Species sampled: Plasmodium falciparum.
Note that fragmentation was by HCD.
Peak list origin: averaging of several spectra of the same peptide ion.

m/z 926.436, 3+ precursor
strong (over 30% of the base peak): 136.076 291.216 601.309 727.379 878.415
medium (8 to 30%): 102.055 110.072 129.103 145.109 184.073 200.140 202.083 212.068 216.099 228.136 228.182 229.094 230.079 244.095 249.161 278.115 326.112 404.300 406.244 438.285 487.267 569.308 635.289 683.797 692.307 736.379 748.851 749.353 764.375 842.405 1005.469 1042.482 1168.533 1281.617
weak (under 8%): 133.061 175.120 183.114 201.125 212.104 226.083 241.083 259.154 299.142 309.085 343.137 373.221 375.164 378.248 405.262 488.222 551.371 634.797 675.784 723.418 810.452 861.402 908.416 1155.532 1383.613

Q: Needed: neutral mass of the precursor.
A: 2776.286 Da, from (m/z − 1.00728) × 3.

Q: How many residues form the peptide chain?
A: It contains 20 residues.

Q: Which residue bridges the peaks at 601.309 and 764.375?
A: The gap is 163.066, which matches tyrosine (Y), residue mass 163.063.

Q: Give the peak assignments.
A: 291.216 = y1 +K[iTRAQ4plex], 406.244 = y2 +D, 569.308 = y3 +Y, 727.379 = y5 +GT, 842.405 = y6 +D, 1005.469 = y7 +Y, 1168.533 = y8 +Y, 1281.617 = y9 +L, 373.221 = b2 +[iTRAQ4plex]-LD, 487.267 = b3 +N, 601.309 = b4 +N, 764.375 = b5 +Y, 878.415 = b6 +N, 1155.532 = b8 +YN, 1383.613 = b10 +NN, 736.379 = a5, 200.140 = internal NI-CO, 202.083 = internal DN-CO, 228.136 = internal NI, 229.094 = internal NN, 230.079 = internal DN, 278.115 = internal NY, 343.137 = internal NNN, 136.076 = imm. Y, 145.109 = whole tag

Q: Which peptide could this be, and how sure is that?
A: [iTRAQ4plex]-LDNNYNYNNNILYYDGTYDK[iTRAQ4plex] (99%)

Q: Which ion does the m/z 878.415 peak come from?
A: m/z 878.415 is labelled b6, which refers to the first 6 residues (LDNNYN), charge 1+.

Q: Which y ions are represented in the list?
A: y1, y2, y3, y5, y6, y7, y8 and y9.